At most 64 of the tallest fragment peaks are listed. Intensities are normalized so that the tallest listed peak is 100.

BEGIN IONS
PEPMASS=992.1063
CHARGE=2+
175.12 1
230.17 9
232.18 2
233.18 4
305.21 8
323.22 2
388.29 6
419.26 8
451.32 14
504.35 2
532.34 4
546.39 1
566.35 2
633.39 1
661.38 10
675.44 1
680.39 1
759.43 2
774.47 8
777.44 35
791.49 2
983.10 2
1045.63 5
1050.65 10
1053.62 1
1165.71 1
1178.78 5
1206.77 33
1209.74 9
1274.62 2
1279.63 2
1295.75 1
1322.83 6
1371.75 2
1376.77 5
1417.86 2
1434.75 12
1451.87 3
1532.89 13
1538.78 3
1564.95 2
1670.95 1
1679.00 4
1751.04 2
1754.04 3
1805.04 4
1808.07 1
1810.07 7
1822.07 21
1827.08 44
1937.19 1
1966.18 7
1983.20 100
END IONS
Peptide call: (tmtpro)-NIELK(tmtpro)PNDK(tmtpro)
Estimated confidence: very strong, 99%
Monoisotopic mass: 1982.1982 Da
Mass error: -0.1 ppm
Intensity explained: 62%
From protein: Titin (TTN, A0A9F5I8Y1)
Precursor neutral mass: 1982.198 Da
Order taken from the database: none
Identified fragments: 1983.20 [p]; 777.44 [y(4)]; 1206.77 [b(5)]; 451.32 [y(1)]; 1532.89 [b(8)]; 661.38 [b(3)]; 1209.74 [y(5)]; 419.26 [b(1)]; 774.47 [b(4)]; 305.21 [intact tag]; 1322.83 [y(6)]; 1178.78 [a(5)]; 532.34 [b(2)]; 1451.87 [y(7)]; 566.35 [y(2)]; 504.35 [a(2)]; 759.43 [y(4)-H2O]; 983.10 [p-H2O++]; 1564.95 [y(8)]; 1417.86 [b(7)]; 680.39 [y(3)]; 633.39 [a(3)]; 675.44 [internal ELK(tmtpro)]

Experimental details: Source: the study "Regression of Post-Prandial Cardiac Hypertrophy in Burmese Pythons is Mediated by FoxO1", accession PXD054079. The sample material stems from Python bivittatus. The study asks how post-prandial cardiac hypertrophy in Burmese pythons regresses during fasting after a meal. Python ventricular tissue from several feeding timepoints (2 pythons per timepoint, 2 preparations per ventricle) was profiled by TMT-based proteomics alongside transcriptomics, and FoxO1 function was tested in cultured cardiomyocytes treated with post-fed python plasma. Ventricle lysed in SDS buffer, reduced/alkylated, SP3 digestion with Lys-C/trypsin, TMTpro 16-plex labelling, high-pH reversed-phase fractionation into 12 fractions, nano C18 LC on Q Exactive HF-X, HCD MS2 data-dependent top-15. Recorded for this sample: material: heart ventricle tissue; mixed: pooled feeding timepoints (TMT multiplex). The protease here was trypsin. The peptides were measured on Q Exactive HF-X. Fragment peaks have been charge-reduced to 1+ wherever their charge could be determined.